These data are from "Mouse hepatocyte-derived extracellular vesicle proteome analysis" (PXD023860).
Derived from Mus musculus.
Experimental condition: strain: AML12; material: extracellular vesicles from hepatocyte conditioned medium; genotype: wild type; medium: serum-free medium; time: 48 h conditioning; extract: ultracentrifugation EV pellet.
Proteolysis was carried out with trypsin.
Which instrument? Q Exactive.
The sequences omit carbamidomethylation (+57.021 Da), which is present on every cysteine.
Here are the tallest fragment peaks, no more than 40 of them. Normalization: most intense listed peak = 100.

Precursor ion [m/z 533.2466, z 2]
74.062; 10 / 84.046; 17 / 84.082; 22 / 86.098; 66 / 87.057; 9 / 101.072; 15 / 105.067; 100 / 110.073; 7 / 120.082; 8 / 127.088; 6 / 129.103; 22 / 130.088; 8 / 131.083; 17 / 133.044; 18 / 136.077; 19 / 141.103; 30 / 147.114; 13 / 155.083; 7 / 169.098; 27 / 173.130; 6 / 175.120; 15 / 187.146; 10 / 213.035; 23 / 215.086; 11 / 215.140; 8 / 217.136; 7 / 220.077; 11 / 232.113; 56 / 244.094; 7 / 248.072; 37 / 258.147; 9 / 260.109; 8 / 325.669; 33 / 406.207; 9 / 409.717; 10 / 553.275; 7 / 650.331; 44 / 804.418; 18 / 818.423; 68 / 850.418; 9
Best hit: SCPAPFSGSR
How sure: 99%
Also possible: -
Modified residues: only the fixed ones
Formula: C44H68N14O15S
Calculated monoisotopic mass: 1064.4709 Da
Intensity explained: 31%
Bonds covered: 5 of 9
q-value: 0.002
Species: Mus musculus
Termini: one end was not made by the enzyme
Fragment matches:
818.423: y8
650.331: y6
248.072: b2
325.669: y6^2
133.044: immonium C(cam)
175.120: y1
220.077: a2
409.717: y8^2
406.207: y4
120.082: immonium F
553.275: y5